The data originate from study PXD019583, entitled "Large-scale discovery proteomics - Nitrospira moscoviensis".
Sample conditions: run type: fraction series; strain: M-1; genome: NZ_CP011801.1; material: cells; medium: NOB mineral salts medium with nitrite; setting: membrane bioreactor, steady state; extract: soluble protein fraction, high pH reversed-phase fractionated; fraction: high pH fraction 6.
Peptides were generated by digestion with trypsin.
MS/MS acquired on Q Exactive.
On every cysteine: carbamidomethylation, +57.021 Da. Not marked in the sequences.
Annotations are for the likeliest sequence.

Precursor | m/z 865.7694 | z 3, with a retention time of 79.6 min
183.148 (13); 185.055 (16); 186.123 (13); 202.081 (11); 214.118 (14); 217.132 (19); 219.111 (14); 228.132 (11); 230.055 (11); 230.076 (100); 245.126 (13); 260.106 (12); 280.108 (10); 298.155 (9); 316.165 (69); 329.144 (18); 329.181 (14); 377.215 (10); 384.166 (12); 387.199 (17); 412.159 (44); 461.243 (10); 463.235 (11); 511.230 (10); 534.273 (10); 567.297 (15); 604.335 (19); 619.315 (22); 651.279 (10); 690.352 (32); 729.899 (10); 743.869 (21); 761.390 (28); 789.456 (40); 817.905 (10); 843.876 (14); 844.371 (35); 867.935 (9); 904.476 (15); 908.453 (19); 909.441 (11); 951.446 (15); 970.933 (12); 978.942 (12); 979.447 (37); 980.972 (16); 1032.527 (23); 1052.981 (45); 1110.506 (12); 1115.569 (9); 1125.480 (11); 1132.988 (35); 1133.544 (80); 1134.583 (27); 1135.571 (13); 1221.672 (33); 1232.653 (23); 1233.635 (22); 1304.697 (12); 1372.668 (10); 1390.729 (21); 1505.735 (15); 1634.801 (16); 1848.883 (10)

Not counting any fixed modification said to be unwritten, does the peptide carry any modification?
Modifications to report: none.

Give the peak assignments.
| m/z | ion |
|---|---|
| 377.215 | y3 |
| 604.335 | y5 |
| 789.456 | y7 |
| 904.476 | y8 |
| 1032.527 | y9 |
| 567.297 | y10++ |
| 1232.653 | y11 |
| 1390.729 | y13 |
| 1505.735 | y14 |
| 1634.801 | y15 |
| 817.905 | y15++ |
| 316.165 | b3 |
| 387.199 | b4 |
| 534.273 | b5 |
| 1115.569 | y10-H2O |
| 298.155 | b3-H2O |
| 329.181 | internal TIN |
| 463.235 | internal PFAF |

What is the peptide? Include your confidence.
- APFAFTINVEDSAVTQDGKNLTTR 0.99

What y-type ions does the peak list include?
y3, y5, y7, y8, y9, y10, y11, y13, y14 and y15.